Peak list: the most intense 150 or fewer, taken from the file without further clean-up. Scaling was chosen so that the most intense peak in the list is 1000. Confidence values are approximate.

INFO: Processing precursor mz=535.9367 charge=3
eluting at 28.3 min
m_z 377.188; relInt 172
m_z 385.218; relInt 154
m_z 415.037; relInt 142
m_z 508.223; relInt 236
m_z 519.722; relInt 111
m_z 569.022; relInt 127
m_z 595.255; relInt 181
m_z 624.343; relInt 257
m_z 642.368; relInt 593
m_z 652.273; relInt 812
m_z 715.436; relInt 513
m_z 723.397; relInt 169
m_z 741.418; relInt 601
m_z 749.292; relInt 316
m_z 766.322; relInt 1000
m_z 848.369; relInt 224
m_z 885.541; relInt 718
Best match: EKLDGVVVNGSMDSR (0.90)
Precursor mass error: +3.4 ppm | Intensity explained: 57% | Cleavages seen: 5 of 14 | Neutral mass: 1604.788 Da | Residues the ladder does not order: E1-V7, M12-R15
Peak assignments: 508.223 (y(4)); 595.255 (y(5)); 652.273 (y(6)); 766.322 (y(7)); 741.418 (b(7)); 749.292 (y(7)-NH3); 848.369 (y(8)-NH3); 624.343 (b(6)-H2O)

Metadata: Origin (species): Arabidopsis thaliana. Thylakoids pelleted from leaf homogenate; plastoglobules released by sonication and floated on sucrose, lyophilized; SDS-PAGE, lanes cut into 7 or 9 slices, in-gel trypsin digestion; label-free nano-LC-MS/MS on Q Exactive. Recorded for this sample: strain: Col-0; time: 2.5 weeks growth; medium: soil, 16 hour photoperiod. Digest: trypsin. Run on Q Exactive.